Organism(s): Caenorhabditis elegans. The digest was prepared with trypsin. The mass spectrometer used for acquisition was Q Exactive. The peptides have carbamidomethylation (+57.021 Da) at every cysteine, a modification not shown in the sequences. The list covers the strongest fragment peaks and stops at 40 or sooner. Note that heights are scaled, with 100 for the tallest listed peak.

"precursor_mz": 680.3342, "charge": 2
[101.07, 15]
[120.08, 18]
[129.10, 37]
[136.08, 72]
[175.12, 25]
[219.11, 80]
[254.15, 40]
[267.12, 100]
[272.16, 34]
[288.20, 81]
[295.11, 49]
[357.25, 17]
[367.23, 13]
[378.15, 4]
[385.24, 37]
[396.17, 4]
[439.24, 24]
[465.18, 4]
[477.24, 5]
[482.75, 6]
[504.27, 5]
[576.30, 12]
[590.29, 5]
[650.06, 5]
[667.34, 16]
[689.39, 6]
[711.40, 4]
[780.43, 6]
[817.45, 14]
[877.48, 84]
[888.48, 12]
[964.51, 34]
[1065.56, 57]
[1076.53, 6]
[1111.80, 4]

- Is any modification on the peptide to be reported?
  Negative.

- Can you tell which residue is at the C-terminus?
  Arginine, symbol R.

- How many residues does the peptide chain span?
  The peptide is 11 residues long.

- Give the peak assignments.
  175.12 [y1] | 288.20 [y2] | 504.27 [y4] | 667.34 [y5] | 780.43 [y6] | 877.48 [y7] | 439.24 [y7^2] | 964.51 [y8] | 1065.56 [y9] | 295.11 [b2] | 590.29 [y10-NH3^2] | 378.15 [b3-H2O] | 465.18 [b4-H2O] | 267.12 [a2] | 136.08 [immonium Y]

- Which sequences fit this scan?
  YMTSPLYTDIR
Confidence in the match: 99%

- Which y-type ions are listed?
  y1, y2, y4, y5, y6, y7, y8 and y9.

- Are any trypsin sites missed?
  No missed cleavages.